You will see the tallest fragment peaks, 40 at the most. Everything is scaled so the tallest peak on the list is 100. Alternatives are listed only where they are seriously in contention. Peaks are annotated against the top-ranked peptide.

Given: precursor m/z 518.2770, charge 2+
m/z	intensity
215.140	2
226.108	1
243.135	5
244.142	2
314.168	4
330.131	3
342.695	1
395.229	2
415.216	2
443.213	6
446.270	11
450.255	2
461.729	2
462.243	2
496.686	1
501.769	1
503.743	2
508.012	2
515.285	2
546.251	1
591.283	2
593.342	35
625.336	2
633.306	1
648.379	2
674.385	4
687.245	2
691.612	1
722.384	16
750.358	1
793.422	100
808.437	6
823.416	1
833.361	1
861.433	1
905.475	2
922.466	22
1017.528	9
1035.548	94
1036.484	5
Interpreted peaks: {"446.270": "y3 +GK(+86.04)R", "593.342": "y4 +F", "722.384": "y5 +E", "793.422": "y6 +A", "922.466": "y7 +E", "461.729": "y7++", "243.135": "b2 +LE", "314.168": "b3 +A", "443.213": "b4 +E", "861.433": "b7 +FGK(+86.04)", "215.140": "a2", "415.216": "a4", "1035.548": "precursor", "330.131": "internal-EAE"}
Interpretation: LEAEFGK(+86.04)R
Confidence: 0.90
Mods: hydroxyisobutyrylation on K7; Elemental formula: C46H74N12O15; Calculated mass: 1034.5397 Da; Error: -0.2 ppm; Matched intensity: 83%; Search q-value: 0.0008; From protein: Selenocysteine lyase (Scly, Q9JLI6); Residues: 322-329; Organism: Mus musculus; Observed mass: 1034.539 Da; Order not fixed by the main ion series: G6-K7

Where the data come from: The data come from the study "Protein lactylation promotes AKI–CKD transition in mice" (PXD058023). The sample was sourced from Mus musculus. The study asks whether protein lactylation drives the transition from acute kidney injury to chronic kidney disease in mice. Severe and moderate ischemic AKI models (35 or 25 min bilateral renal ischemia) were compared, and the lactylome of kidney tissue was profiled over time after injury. Sample conditions: material: kidney. Digestion: trypsin. The instrument used was timsTOF Pro. Processing: isotope clusters collapsed and converted to charge 1; other peaks left as measured.